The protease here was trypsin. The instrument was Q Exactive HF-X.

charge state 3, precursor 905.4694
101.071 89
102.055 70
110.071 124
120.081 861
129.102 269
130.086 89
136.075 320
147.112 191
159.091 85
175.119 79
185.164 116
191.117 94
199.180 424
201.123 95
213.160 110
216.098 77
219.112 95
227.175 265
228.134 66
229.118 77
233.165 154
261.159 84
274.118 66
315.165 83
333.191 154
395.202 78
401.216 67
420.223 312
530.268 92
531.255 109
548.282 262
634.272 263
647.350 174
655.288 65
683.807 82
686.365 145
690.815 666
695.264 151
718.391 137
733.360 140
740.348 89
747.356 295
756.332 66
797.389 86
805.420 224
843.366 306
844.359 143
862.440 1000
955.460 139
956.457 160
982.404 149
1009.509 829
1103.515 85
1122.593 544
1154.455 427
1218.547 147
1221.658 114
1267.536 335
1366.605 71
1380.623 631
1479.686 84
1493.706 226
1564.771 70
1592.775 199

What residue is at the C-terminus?
Lysine (K)

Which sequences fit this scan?
ILGDMRPGDYFDLVLFGSAVQSWK
Match confidence: probable, 90%

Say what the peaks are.
immonium Q at 101.071, immonium F at 120.081, y(1)-H2O at 129.102, y(1)-NH3 at 130.086, immonium Y at 136.075, y(1) at 147.112, immonium W at 159.091, internal-LV-CO at 185.164, a(2) at 199.180, internal-DL-CO at 201.123, internal-LV at 213.160, internal-QS at 216.098, b(2) at 227.175, internal-VQ at 228.134, internal-DL at 229.118, internal-LF-CO at 233.165, internal-LF at 261.159, internal-SW at 274.118, internal-VQS at 315.165, y(2) at 333.191, y(3) at 420.223, b(5) at 530.268, y(4)-NH3 at 531.255, y(4) at 548.282, y(5) at 647.350, b(6) at 686.365, b(12)^2+ at 690.815, internal-PGDYFD at 695.264, y(6) at 718.391, b(13)^2+ at 747.356, y(7) at 805.420, y(8) at 862.440, b(9) at 955.460, b(9) M+1 at 956.457, y(9) at 1009.509, y(10) at 1122.593, y(11) at 1221.658, b(12) at 1380.623, b(13) at 1493.706, a(14) at 1564.771, b(14) at 1592.775

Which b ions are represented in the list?
b2, b5, b6, b9, b12, b13 and b14.

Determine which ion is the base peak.
The signal at m/z 862.440 corresponds to y(8), namely the last 8 residues (GSAVQSWK), charge 1+.

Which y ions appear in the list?
y1, y2, y3, y4, y5, y6, y7, y8, y9, y10 and y11.